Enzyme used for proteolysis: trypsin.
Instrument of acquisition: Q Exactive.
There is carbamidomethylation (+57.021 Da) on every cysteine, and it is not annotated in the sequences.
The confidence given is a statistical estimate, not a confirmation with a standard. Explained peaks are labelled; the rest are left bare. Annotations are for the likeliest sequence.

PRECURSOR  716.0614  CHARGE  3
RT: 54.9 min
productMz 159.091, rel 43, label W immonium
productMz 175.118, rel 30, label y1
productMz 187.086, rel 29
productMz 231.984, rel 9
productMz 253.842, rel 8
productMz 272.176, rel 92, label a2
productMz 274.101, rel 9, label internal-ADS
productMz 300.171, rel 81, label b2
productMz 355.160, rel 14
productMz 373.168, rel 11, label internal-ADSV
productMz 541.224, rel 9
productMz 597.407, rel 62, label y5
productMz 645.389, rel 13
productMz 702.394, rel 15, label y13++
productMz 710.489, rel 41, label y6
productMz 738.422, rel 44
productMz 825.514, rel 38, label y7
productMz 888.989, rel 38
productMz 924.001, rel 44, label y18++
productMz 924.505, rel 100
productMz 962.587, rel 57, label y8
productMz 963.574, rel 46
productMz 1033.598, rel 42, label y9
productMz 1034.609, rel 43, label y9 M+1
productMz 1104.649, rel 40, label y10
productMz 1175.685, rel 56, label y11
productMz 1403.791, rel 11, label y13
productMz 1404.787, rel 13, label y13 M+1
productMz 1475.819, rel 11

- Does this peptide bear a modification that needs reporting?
  No, there is none to report.

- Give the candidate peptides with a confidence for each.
  IWADSVADLAAAHDIPVLLR
Est. probability: 99%